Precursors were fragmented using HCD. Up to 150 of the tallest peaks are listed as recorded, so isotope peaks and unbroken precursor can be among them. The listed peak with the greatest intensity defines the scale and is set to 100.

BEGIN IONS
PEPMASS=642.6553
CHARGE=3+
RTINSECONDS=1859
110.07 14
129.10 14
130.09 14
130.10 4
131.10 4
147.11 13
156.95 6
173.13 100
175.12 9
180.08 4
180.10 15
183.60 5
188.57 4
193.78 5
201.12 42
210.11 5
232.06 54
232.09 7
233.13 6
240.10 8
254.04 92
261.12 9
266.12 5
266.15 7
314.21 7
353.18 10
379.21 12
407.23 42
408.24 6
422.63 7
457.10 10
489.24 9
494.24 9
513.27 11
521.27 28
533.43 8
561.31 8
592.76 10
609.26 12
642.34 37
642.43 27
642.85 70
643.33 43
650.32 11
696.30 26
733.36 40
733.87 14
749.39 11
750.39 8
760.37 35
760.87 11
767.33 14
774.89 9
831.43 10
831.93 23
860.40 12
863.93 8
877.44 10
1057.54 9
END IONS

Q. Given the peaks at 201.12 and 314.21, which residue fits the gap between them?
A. The spacing comes out at 113.09. That corresponds to leucine or isoleucine (L/I), residue mass 113.08.

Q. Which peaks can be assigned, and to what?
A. 110.07 imm(H) | 129.10 y1-H2O | 130.09 y1-NH3 | 147.11 y1 | 173.13 a2 | 201.12 b2 | 261.12 int. LM[Oxidation] | 266.12 int. HQ | 314.21 b3 | 407.23 y3 | 494.24 int. HQVE | 521.27 y4 | 650.32 y5 | 733.36 y12^2 | 733.87 y12^2 isotope | 749.39 y6 | 750.39 y6 isotope | 760.37 b13^2 | 760.87 b13^2 isotope | 860.40 y7-NH3 | 877.44 y7

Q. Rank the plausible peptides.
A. SLLM[Oxidation]HQVSHQVENPYK 99%

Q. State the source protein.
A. Zinc finger and SCAN domain-containing protein 29 (ZSCAN29, Q8IWY8), residues 664 to 679.

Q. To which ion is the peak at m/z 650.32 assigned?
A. m/z 650.32 is y5: the last 5 residues (ENPYK), charge 1+.